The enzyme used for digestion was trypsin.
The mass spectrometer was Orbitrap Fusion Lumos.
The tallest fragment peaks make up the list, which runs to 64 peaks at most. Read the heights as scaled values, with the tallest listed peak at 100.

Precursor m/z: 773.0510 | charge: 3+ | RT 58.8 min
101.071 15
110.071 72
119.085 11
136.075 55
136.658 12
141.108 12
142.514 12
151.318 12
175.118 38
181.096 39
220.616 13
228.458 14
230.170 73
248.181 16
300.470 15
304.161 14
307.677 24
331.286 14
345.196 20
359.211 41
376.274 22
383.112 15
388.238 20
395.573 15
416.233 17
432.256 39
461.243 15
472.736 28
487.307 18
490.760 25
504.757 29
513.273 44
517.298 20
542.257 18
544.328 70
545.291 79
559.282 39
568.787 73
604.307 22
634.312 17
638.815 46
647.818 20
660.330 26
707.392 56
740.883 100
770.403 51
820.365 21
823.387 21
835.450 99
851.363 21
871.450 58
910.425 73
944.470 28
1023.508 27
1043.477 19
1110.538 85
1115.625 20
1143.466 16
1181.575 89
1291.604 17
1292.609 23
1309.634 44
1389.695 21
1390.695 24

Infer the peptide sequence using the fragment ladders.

Converting the precursor at m/z 773.0510 (3+) to neutral mass gives 2316.131 Da.

y series, reading in from the C-terminus, initial value water plus a proton (19.018):
y1 175.118: +156.100 = R
y2 304.161: +129.043 = E
y(n) 559.282: +255.121 = residues left unassigned
y(n) 660.330: +101.048 = T
y(n) 823.387: +163.057 = Y
y(n) 910.425: +87.038 = S
y(n) 1023.508: +113.083 = L/I
y(n) 1110.538: +87.030 = S
y(n) 1181.575: +71.037 = A
y(n) 1309.634: +128.059 = Q
What remains between the final y ion and the whole peptide (MH+)? 1007.50 = residues left unassigned

We read the b series from the N-terminus, starting from a proton (1.007):
b1 359.211: +358.204 = E with the terminal +229.16
b2 545.291: +186.080 = W
b4 770.403: +225.112 = perhaps P + Q (order unknown)
b5 871.450: +101.047 = T

Joining the ladders at b 871.450 and y 1309.634: 137.06 = H

Together the steps give [TMT6plex]-EW<225.112>THQASLSYT<255.121>ER, with each open stretch written as its mass. L = Leu or Ile.

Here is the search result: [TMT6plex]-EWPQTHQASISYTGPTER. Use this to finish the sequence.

- PQ: calculated 225.111, observed 225.112
- GPT: calculated 255.122, observed 255.121
Whole peptide: calculated 2316.134 Da, measured 2316.131.

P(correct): 99%
Annotated peaks:
immonium Q 101.071
immonium H 110.071
immonium Y 136.075
y1 175.118
cleaved tag 230.170
y2 304.161
b1 359.211
b6^2+ 504.757
a2 517.298
y5-NH3 542.257
b2 545.291
y5 559.282
b7^2+ 568.787
b8^2+ 604.307
b9-H2O^2+ 638.815
b9^2+ 647.818
y6 660.330
b4 770.403
y7 823.387
b5 871.450
y8 910.425
y9 1023.508
y10 1110.538
y11 1181.575
y12-NH3 1292.609
y12 1309.634
b10-NH3 1390.695